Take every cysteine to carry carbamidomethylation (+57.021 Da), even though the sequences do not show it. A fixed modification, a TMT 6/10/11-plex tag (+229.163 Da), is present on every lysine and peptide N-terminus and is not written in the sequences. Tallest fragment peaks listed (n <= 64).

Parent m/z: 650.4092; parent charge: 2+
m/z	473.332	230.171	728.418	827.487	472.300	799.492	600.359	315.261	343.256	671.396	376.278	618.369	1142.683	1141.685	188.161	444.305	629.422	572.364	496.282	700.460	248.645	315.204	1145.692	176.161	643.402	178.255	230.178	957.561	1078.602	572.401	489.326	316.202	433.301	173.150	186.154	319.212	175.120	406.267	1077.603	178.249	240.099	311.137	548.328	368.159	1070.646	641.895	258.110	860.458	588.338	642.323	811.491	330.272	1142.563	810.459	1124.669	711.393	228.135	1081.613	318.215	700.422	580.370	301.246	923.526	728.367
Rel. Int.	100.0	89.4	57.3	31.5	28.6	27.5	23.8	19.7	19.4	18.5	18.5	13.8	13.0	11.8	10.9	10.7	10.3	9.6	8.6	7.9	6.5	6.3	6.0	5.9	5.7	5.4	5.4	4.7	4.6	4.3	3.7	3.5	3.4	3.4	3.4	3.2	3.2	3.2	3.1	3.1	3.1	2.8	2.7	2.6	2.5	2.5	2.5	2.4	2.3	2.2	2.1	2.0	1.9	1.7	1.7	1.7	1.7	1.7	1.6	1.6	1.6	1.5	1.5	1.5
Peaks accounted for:
* 228.135 = internal AGV
* 230.171 = cleaved tag
* 258.110 = internal Q(deam)Q
* 315.261 = a1
* 343.256 = b1
* 376.278 = y1
* 444.305 = a2
* 472.300 = b2
* 473.332 = y2
* 572.364 = a3
* 572.401 = y3
* 600.359 = b3
* 629.422 = y4
* 641.895 = precursor-NH3^2
* 643.402 = a4
* 671.396 = b4
* 700.422 = a5
* 700.460 = y5
* 711.393 = b5-NH3
* 728.418 = b5
* 799.492 = a6
* 810.459 = b6-NH3
* 811.491 = y6-NH3
* 827.487 = b6
* 957.561 = y7
Top hit: LQ(deam)QAGVPK [confident, 98%]
Mods: deamidation on Q2 | Intensity explained: 75% | Bond coverage: 7 of 7 | Species: Desulfitobacterium hafniense | Precursor neutral mass: 1298.804 Da | Stretches of unproven order: none

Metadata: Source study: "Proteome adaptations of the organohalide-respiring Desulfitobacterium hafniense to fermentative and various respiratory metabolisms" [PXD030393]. The sample was obtained from Desulfitobacterium hafniense DCB-2. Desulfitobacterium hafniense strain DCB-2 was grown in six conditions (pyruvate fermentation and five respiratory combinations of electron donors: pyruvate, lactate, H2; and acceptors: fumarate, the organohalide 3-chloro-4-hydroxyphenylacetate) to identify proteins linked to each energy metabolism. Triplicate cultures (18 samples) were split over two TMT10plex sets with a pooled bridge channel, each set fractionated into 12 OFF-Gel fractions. Sample details: strain: DCB-2; material: cells; extract: OFF-Gel peptide fraction; fraction: 07. Digested with trypsin. MS/MS on Orbitrap Fusion Lumos, fragmentation by HCD.